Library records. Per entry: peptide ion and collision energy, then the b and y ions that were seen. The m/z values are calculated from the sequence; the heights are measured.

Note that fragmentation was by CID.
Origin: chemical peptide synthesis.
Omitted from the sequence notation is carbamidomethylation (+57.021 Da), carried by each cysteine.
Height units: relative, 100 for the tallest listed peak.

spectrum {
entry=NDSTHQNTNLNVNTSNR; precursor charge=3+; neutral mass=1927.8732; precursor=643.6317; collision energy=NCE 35
idx | Mass | Abund (%) | ion
1 | 230.077 | 3 | b2+
2 | 289.162 | 2 | y2+
3 | 345.680 | 2 | y6++
4 | 376.194 | 14 | y3+
5 | 402.702 | 5 | y7++
6 | 449.686 | 8 | b8++
7 | 459.244 | 6 | y8++
8 | 477.242 | 23 | y4+
9 | 506.708 | 20 | b9++
10 | 516.265 | 3 | y9++
11 | 555.216 | 48 | b5+
12 | 563.250 | 66 | b10++
13 | 566.789 | 3 | y10++
14 | 591.284 | 100 | y5+
15 | 620.271 | 31 | b11++
16 | 669.805 | 55 | b12++
17 | 683.274 | 2 | b6+
18 | 687.840 | 2 | y12++
19 | 690.353 | 38 | y6+
20 | 726.827 | 15 | b13++
21 | 756.369 | 2 | y13++
22 | 777.351 | 14 | b14++
23 | 797.317 | 5 | b7+
24 | 804.396 | 51 | y7+
25 | 806.893 | 5 | y14++
26 | 820.867 | 3 | b15++
27 | 850.409 | 14 | y15++
28 | 898.365 | 5 | b8+
29 | 917.480 | 9 | y8+
30 | 1012.408 | 9 | b9+
31 | 1031.523 | 3 | y9+
32 | 1125.492 | 6 | b10+
33 | 1239.535 | 2 | b11+
}

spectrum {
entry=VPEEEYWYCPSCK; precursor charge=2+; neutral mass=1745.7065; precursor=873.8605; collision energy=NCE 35
idx | Mass | Abund (%) | ion
1 | 307.143 | 4 | y2+
2 | 326.171 | 3 | b3+
3 | 394.175 | 5 | y3+
4 | 455.214 | 6 | b4+
5 | 491.228 | 49 | y4+
6 | 584.256 | 13 | b5+
7 | 651.259 | 48 | y5+
8 | 711.279 | 1 | y10++
9 | 747.320 | 15 | b6+
10 | 814.322 | 64 | y6+
11 | 824.326 | 100 | y12++
12 | 933.399 | 14 | b7+
13 | 1000.402 | 68 | y7+
14 | 1096.462 | 18 | b8+
15 | 1163.465 | 52 | y8+
16 | 1256.493 | 20 | b9+
17 | 1292.507 | 22 | y9+
18 | 1421.550 | 17 | y10+
19 | 1440.578 | 1 | b11+
20 | 1550.593 | 13 | y11+
21 | 1600.608 | 2 | b12+
22 | 1647.645 | 2 | y12+
}

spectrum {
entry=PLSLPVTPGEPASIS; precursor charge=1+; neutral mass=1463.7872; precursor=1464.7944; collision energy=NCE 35
idx | Mass | Abund (%) | ion
1 | 474.256 | 9 | y5+
2 | 508.313 | 1 | b5+
3 | 603.298 | 1 | y6+
4 | 607.381 | 3 | b6+
5 | 708.429 | 13 | b7+
6 | 757.373 | 100 | y8+
7 | 805.482 | 1 | b8+
8 | 858.420 | 61 | y9+
9 | 862.503 | 5 | b9+
10 | 991.546 | 50 | b10+
11 | 1054.542 | 100 | y11+
12 | 1088.599 | 1 | b11+
13 | 1159.636 | 12 | b12+
14 | 1167.626 | 19 | y12+
15 | 1246.668 | 13 | b13+
16 | 1254.658 | 7 | y13+
17 | 1359.752 | 52 | b14+
}

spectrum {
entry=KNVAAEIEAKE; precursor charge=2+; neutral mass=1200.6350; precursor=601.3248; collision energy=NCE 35
idx | Mass | Abund (%) | ion
1 | 243.145 | 6 | b2+
2 | 276.155 | 14 | y2+
3 | 307.169 | 2 | b6++
4 | 342.214 | 8 | b3+
5 | 347.193 | 39 | y3+
6 | 395.203 | 2 | y7++
7 | 413.251 | 10 | b4+
8 | 428.232 | 2 | b8++
9 | 463.751 | 1 | b9++
10 | 476.235 | 13 | y4+
11 | 484.288 | 18 | b5+
12 | 527.798 | 6 | b10++
13 | 537.277 | 14 | y10++
14 | 589.319 | 16 | y5+
15 | 613.330 | 19 | b6+
16 | 718.362 | 17 | y6+
17 | 726.414 | 25 | b7+
18 | 789.399 | 28 | y7+
19 | 855.457 | 80 | b8+
20 | 860.436 | 46 | y8+
21 | 926.494 | 100 | b9+
22 | 959.504 | 30 | y9+
23 | 1054.589 | 11 | b10+
24 | 1073.547 | 81 | y10+
}

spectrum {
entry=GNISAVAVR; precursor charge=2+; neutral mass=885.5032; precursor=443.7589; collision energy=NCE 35
idx | Mass | Abund (%) | ion
1 | 172.072 | 21 | b2+
2 | 175.119 | 11 | y1+
3 | 258.169 | 2 | y5++
4 | 274.187 | 19 | y2+
5 | 285.156 | 31 | b3+
6 | 345.224 | 30 | y3+
7 | 358.227 | 10 | y7++
8 | 372.188 | 19 | b4+
9 | 415.248 | 4 | y8++
10 | 515.330 | 40 | y5+
11 | 542.293 | 15 | b6+
12 | 602.362 | 100 | y6+
13 | 613.330 | 10 | b7+
14 | 712.399 | 9 | b8+
15 | 715.446 | 18 | y7+
}

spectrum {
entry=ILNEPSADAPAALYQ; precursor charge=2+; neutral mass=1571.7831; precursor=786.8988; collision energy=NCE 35
idx | Mass | Abund (%) | ion
1 | 310.140 | 53 | y2+
2 | 341.218 | 4 | b3+
3 | 423.224 | 20 | y3+
4 | 470.261 | 15 | b4+
5 | 494.261 | 12 | y4+
6 | 565.298 | 2 | y5+
7 | 567.314 | 1 | b5+
8 | 654.346 | 6 | b6+
9 | 662.351 | 93 | y6+
10 | 725.383 | 16 | b7+
11 | 733.388 | 31 | y7+
12 | 840.410 | 29 | b8+
13 | 848.415 | 17 | y8+
14 | 911.447 | 69 | b9+
15 | 919.452 | 8 | y9+
16 | 1006.484 | 2 | y10+
17 | 1008.500 | 2 | b10+
18 | 1079.537 | 19 | b11+
19 | 1103.537 | 33 | y11+
20 | 1150.574 | 56 | b12+
21 | 1232.579 | 6 | y12+
22 | 1263.658 | 100 | b13+
23 | 1426.721 | 57 | b14+
}

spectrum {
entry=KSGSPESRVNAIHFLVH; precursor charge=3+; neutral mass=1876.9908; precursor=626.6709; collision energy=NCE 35
idx | Mass | Abund (%) | ion
1 | 255.145 | 4 | y2+
2 | 368.229 | 2 | y3+
3 | 515.298 | 3 | y4+
4 | 557.286 | 1 | b11++
5 | 586.283 | 6 | b6+
6 | 613.828 | 2 | b12++
7 | 646.865 | 15 | y11++
8 | 652.357 | 3 | y5+
9 | 673.315 | 2 | b7+
10 | 682.357 | 11 | b13++
11 | 755.892 | 12 | b14++
12 | 759.912 | 16 | y13++
13 | 803.428 | 12 | y14++
14 | 812.434 | 38 | b15++
15 | 831.939 | 21 | y15++
16 | 861.968 | 100 | b16++
17 | 875.455 | 75 | y16++
}

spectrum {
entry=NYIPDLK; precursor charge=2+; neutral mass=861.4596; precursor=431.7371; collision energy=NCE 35
idx | Mass | Abund (%) | ion
1 | 260.197 | 19 | y2+
2 | 278.114 | 44 | b2+
3 | 375.224 | 5 | y3+
4 | 391.198 | 37 | b3+
5 | 472.277 | 49 | y4+
6 | 585.361 | 100 | y5+
7 | 603.277 | 7 | b5+
8 | 748.424 | 3 | y6+
}

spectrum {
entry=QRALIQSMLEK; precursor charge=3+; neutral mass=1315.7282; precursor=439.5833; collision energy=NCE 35
idx | Mass | Abund (%) | ion
1 | 147.113 | 13 | y1+
2 | 235.148 | 6 | b4++
3 | 260.644 | 27 | y4++
4 | 276.155 | 9 | y2+
5 | 285.167 | 1 | b2+
6 | 291.690 | 48 | b5++
7 | 304.160 | 7 | y5++
8 | 356.204 | 93 | b3+
9 | 368.189 | 46 | y6++
10 | 389.239 | 19 | y3+
11 | 399.235 | 12 | b7++
12 | 424.731 | 15 | y7++
13 | 464.755 | 6 | b8++
14 | 469.288 | 75 | b4+
15 | 520.280 | 34 | y4+
16 | 521.297 | 21 | b9++
17 | 582.372 | 46 | b5+
18 | 585.819 | 18 | b10++
19 | 594.842 | 4 | y10++
20 | 607.312 | 100 | y5+
21 | 710.431 | 4 | b6+
22 | 735.371 | 64 | y6+
23 | 848.455 | 1 | y7+
}

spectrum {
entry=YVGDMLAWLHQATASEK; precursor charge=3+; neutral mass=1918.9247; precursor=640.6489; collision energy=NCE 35
idx | Mass | Abund (%) | ion
1 | 263.139 | 4 | b2+
2 | 585.799 | 1 | y10++
3 | 621.317 | 4 | y11++
4 | 677.859 | 3 | y12++
5 | 743.380 | 4 | y13++
6 | 800.893 | 2 | y14++
7 | 829.404 | 100 | y15++
8 | 878.938 | 5 | y16++
}

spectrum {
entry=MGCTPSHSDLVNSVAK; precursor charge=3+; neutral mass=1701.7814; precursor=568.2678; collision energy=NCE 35
idx | Mass | Abund (%) | ion
1 | 189.069 | 2 | b2+
2 | 349.100 | 8 | b3+
3 | 404.250 | 1 | y4+
4 | 450.148 | 2 | b4+
5 | 487.179 | 3 | b9++
6 | 518.293 | 4 | y5+
7 | 535.285 | 2 | y10++
8 | 543.721 | 4 | b10++
9 | 547.200 | 1 | b5+
10 | 578.801 | 1 | y11++
11 | 617.362 | 5 | y6+
12 | 627.328 | 32 | y12++
13 | 677.852 | 34 | y13++
14 | 730.446 | 4 | y7+
15 | 757.867 | 39 | y14++
16 | 778.845 | 3 | b15++
17 | 786.378 | 100 | y15++
18 | 845.473 | 2 | y8+
19 | 932.505 | 3 | y9+
}

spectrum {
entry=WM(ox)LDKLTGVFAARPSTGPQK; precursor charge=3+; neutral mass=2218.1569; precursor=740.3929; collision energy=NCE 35
idx | Mass | Abund (%) | ion
1 | 334.122 | 1 | b2+
2 | 562.233 | 1 | b4+
3 | 629.849 | 1 | y12++
4 | 658.359 | 3 | y13++
5 | 675.350 | 100 | b12++
6 | 708.883 | 6 | y14++
7 | 714.378 | 2 | y7+
8 | 753.400 | 2 | b13++
9 | 765.425 | 6 | y15++
10 | 829.473 | 7 | y16++
11 | 870.479 | 1 | y8+
12 | 886.986 | 6 | y17++
13 | 895.967 | 1 | b16++
14 | 924.477 | 2 | b17++
15 | 941.516 | 1 | y9+
16 | 943.528 | 13 | y18++
17 | 1012.553 | 17 | y10+
18 | 1037.033 | 3 | b19++
}